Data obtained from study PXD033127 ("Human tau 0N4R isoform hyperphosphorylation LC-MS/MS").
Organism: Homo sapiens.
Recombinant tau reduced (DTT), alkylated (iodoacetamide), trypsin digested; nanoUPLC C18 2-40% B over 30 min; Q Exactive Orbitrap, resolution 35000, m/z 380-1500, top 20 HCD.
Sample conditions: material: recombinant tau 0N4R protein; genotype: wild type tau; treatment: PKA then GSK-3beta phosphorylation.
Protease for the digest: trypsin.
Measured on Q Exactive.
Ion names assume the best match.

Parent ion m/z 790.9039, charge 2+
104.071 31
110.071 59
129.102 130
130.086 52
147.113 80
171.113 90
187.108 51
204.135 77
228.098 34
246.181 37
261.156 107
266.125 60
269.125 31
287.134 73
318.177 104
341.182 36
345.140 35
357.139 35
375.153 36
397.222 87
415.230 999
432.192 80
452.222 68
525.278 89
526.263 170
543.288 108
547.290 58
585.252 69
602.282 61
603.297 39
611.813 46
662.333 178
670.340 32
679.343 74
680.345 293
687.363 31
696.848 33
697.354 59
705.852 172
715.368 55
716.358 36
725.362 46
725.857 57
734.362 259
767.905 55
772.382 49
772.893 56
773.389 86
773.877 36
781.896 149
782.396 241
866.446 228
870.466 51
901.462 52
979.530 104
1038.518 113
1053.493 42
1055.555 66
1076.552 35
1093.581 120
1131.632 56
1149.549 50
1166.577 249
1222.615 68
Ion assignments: 147.11 y1 +K; 204.14 y2 +G; 261.16 y3 +G; 318.18 y4 +G; 415.23 y5 +P; 543.29 y6 +Q; 680.35 y7 +H; 866.45 y8 +K(cm); 979.53 y9 +L; 1093.58 y10 +N; 547.29 y10²⁺; 1222.62 y11 +E; 611.81 y11²⁺; 662.33 y12²⁺ +T; 705.85 y13²⁺ +S; 734.36 y14²⁺ +G; 171.11 b2 +IG; 602.28 b6; 715.37 b7 +L; 901.46 b8 +K(cm); 1038.52 b9 +H; 1166.58 b10 +Q; 129.10 y1-H2O; 130.09 y1-NH3; 187.11 y2-NH3; 526.26 y6-NH3; 1076.55 y10-NH3; 603.30 y11-NH3²⁺; 696.85 y13-H2O²⁺; 725.36 y14-H2O²⁺; 725.86 y14-NH3²⁺; 341.18 b4-H2O; 585.25 b6-NH3; 697.35 b7-H2O; 1149.55 b10-NH3; 687.36 a7; 781.90 p-H2O²⁺; 782.40 p-NH3²⁺; 266.13 int(HQ); 269.13 int(PGGG); 345.14 int(TEN); 375.15 int(GSTE); 452.22 int(K(cm)HQ); 110.07 Imm-H
Leading candidate: IGSTENLK(cm)HQPGGGK
Match confidence: 0.75
Competing matches: something unlisted (0.25)
Measured neutral mass: 1579.793 Da